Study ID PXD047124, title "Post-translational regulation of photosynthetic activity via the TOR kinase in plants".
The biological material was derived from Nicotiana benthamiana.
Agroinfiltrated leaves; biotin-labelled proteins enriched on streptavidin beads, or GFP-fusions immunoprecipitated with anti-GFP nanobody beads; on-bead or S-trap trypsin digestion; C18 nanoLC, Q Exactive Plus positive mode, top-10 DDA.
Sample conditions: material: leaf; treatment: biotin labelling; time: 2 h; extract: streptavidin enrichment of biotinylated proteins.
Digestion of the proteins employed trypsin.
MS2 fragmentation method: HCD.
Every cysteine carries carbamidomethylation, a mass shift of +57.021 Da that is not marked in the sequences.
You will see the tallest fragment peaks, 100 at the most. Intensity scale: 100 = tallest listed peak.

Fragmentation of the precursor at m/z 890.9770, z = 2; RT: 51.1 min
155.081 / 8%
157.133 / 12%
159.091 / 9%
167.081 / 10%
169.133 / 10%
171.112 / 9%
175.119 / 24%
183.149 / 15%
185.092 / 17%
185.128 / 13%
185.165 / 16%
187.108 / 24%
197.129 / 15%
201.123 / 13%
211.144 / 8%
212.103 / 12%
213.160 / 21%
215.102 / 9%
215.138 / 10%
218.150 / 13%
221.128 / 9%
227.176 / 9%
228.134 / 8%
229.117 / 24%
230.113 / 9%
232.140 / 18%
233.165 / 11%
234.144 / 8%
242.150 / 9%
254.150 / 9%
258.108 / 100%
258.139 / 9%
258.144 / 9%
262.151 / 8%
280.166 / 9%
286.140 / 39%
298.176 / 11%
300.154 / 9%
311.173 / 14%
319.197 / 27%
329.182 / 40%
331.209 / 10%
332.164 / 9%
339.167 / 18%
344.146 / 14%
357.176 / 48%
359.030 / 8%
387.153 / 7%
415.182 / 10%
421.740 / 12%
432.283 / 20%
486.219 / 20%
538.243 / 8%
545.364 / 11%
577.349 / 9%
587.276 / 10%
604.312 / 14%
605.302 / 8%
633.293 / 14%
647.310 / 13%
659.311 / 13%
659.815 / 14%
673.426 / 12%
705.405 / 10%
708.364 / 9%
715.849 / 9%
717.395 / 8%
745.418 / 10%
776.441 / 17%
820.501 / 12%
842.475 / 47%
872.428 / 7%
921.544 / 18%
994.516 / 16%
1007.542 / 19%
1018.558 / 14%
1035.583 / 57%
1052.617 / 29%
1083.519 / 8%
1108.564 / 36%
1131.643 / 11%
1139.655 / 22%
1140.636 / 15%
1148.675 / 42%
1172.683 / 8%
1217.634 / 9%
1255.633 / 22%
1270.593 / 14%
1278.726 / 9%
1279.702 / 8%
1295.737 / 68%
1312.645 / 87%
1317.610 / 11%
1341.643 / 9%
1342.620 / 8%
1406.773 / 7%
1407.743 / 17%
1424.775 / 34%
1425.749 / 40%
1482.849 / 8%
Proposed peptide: AADVEFLNTFQLLTAK [0.99]
Modifications: none
Elemental formula: C82H129N19O25
Theoretical neutral mass: 1779.9407 Da
Mass error: -0.7 ppm
Matched intensity: 40%
Bond coverage: 12 of 15
Source protein: Obg-like ATPase 1 (LOC104248933, A0A1U7YXY2)
Residues: 208-223
Measured neutral mass: 1779.939 Da
Order not shown by the fragments: A1-D3, A15-K16
Peaks accounted for:
218.150	y2
319.197	y3
432.283	y4
545.364	y5
673.426	y6
820.501	y7
921.544	y8
1035.583	y9
1148.675	y10
1295.737	y11
1424.775	y12
258.108	b3
357.176	b4
486.219	b5
633.293	b6
201.123	y2-NH3
1018.558	y9-NH3
1131.643	y10-NH3
1406.773	y12-H2O
1407.743	y12-NH3
339.167	b4-H2O
230.113	a3
329.182	a4
286.140	internal ADV
344.146	internal DVE
415.182	internal ADVE